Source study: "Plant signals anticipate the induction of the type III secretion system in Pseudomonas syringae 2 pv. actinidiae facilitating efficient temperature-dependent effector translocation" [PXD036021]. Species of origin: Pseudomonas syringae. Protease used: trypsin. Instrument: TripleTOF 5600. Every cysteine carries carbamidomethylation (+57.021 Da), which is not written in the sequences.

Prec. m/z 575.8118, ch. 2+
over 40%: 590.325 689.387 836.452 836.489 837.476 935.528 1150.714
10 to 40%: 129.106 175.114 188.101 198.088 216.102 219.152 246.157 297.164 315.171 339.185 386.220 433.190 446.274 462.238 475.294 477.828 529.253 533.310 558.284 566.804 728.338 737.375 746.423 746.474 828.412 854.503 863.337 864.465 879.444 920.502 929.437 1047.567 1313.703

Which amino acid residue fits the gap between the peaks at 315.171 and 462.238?
The spacing comes out at 147.067. That corresponds to phenylalanine (F), residue mass 147.068.

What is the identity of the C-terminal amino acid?
Arginine [R].

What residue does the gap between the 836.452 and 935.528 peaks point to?
The gap is 99.076, which matches valine (V), residue mass 99.068.

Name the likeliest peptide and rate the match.
NTVFVGSGLTR (secure, 99%)

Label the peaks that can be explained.
188.10: a2
198.09: b2-H2O
216.10: b2
315.17: b3
446.27: y4
462.24: b4
533.31: y5
566.80: precursor-H2O^2
590.33: y6
689.39: y7
836.45: y8
935.53: y9

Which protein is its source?
TonB-dependent siderophore receptor (YA0595_12435, A0AAW4E032), residues 276 to 286.

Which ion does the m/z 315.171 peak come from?
m/z 315.171: b3, the first 3 residues (NTV), charge 1+.

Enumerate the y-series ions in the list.
y4, y5, y6, y7, y8 and y9.

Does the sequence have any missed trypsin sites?
Missed sites: 0.